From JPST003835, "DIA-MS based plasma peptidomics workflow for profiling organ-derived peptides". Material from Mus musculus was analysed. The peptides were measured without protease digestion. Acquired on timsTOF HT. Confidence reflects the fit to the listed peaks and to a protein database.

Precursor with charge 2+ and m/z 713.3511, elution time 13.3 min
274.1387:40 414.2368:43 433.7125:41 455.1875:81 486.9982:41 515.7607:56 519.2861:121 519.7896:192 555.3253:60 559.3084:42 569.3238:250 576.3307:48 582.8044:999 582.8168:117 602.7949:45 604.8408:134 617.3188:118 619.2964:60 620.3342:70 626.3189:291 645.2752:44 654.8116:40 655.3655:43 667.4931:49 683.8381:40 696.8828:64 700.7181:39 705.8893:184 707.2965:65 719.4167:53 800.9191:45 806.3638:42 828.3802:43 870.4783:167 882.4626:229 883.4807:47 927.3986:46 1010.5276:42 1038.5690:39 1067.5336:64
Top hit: SSSPGGAYVTRSSAV
Confidence: 99%
Modified residues: none
Elemental formula: C59H96N18O23
Calculated mass: 1424.6896 Da
Precursor mass error: -1.3 ppm
Intensity explained: 54%
Bond coverage: 10 of 14
Protein match: Vimentin (Vim, P20152)
Residues: 54-68
Ions assigned:
582.8044  y12 2+
626.3189  y13 2+
882.4626  y8
519.2861  y5
617.3188  y13-H2O 2+
455.1875  b6-H2O
620.3342  y6
707.2965  b8
1067.5336  y11
619.2964  b13 2+
719.4167  y7
1010.5276  y10
806.3638  b9
654.8116  b14 2+